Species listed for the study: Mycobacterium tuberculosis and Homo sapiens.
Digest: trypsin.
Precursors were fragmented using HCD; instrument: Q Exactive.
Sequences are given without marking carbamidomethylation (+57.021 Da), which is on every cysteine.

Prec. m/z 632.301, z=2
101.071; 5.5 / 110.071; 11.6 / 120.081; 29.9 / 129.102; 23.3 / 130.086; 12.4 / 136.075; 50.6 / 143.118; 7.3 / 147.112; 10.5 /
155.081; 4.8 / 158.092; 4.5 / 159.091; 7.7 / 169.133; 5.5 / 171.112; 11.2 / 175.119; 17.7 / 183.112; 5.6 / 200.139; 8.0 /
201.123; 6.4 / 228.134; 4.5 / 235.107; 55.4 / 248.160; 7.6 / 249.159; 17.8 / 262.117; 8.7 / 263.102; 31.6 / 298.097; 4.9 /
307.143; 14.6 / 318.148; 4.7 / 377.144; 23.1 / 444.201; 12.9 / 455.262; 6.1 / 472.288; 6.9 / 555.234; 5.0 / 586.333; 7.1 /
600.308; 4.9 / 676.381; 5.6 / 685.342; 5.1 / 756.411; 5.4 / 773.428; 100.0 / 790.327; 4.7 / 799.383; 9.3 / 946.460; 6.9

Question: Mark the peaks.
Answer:
147.112 y1+
307.143 y2+
444.201 y3+
685.342 y5+
799.383 y6+
946.460 y7+
171.112 b2+
318.148 b3+
129.102 y1-H2O+
130.086 y1-NH3+
555.234 y4-NH3+
143.118 a2+
101.071 Q immonium
110.071 H immonium
120.081 F immonium

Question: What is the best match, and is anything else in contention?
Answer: {"LGM[+15.9949]FNIQHCK": 0.99}

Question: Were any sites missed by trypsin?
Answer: Count: 0.

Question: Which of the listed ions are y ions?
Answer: y1, y2, y3, y5, y6 and y7.

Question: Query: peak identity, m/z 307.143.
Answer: Peak m/z 307.143 -> y2+: the last 2 residues (CK), charge 1+.